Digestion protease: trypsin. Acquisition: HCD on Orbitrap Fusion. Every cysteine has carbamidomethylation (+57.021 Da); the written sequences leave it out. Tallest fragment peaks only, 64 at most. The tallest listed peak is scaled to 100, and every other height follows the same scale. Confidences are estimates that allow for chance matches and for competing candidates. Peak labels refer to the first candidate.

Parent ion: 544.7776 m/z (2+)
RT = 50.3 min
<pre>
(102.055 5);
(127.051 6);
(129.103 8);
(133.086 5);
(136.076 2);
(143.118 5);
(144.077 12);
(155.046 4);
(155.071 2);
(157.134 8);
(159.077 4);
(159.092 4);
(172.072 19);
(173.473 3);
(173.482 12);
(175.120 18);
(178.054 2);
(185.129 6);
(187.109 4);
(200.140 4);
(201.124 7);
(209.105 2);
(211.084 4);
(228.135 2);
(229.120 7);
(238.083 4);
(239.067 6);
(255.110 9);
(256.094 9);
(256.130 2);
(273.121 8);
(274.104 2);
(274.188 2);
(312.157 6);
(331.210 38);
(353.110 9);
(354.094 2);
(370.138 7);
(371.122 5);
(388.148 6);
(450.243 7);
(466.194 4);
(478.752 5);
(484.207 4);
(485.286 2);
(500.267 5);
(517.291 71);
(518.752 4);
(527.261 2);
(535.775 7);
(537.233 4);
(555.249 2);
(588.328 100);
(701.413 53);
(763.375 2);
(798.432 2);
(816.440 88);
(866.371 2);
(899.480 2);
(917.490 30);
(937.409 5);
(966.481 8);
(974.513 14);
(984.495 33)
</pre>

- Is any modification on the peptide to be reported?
  Nope.

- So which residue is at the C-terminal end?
  That is arginine (R).

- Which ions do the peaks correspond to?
    175.120 y1 +R
  274.188 y2 +V
  331.210 y3 +G
  517.291 y4 +W
  588.328 y5 +A
  701.413 y6 +L
  816.440 y7 +D
  917.490 y8 +T
  974.513 y9 +G
  172.072 b2 +NG
  273.121 b3 +T
  388.148 b4 +D
  500.267 y4-NH3
  798.432 y7-H2O
  899.480 y8-H2O
  450.243 y8-H2O^2
  478.752 y9-H2O^2
  155.046 b2-NH3
  255.110 b3-H2O
  256.094 b3-NH3
  370.138 b4-H2O
  371.122 b4-NH3
  484.207 b5-NH3
  555.249 b6-NH3
  144.077 a2
  535.775 p-H2O^2
  157.134 int(LA-CO)
  159.077 int(GT)
  185.129 int(LA)
  201.124 int(DL-CO)
  229.120 int(DL)
  274.104 int(GTD)
  159.092 imm(W)

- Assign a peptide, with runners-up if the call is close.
  NGTDLAWGVR
Assignment confidence: 99%

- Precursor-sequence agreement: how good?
  With a calculated m/z of 544.7778, the error comes to -0.4 ppm.